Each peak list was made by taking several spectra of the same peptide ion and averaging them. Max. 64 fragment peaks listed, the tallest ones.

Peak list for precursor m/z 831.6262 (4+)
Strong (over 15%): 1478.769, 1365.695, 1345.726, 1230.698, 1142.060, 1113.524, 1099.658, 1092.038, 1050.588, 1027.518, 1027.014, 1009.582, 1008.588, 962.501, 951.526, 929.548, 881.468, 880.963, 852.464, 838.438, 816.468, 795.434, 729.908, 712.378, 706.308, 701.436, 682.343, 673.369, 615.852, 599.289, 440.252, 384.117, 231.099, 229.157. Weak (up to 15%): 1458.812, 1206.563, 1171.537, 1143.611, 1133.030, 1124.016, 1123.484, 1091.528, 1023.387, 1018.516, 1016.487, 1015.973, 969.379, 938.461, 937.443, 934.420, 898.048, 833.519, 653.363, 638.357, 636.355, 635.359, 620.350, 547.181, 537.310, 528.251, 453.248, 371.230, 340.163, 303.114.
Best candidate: GGDGN[+0.9840]YGYNAATEEYGNMIDMGILDPTKVTR 0.45 / GGDGNYGYN[+0.9840]AATEEYGNMIDMGILDPTKVTR 0.40
The site of the modification is ambiguous.
Fragment assignments, taking the likeliest candidate:
m/z 701.436: y6
m/z 881.468: y16++ isotope
m/z 929.548: y8
m/z 1099.658: y10
m/z 880.963: y16++
m/z 1345.726: y12
m/z 962.501: y17++
m/z 816.468: y7
m/z 673.369: y12++
m/z 1027.518: y18++ isotope
m/z 729.908: y13++
m/z 1230.698: y11
m/z 1092.038: y19++ isotope
m/z 615.852: y11++
m/z 384.117: b5-H2O
m/z 795.434: y14++
m/z 1027.014: y18++
m/z 1142.060: y20++
m/z 547.181: b6-H2O
m/z 1091.528: y19++
m/z 303.114: internal GNM
m/z 1458.812: y13
m/z 1023.387: b11-H2O

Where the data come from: Sampled organism(s): Escherichia coli. Dissociation method: HCD.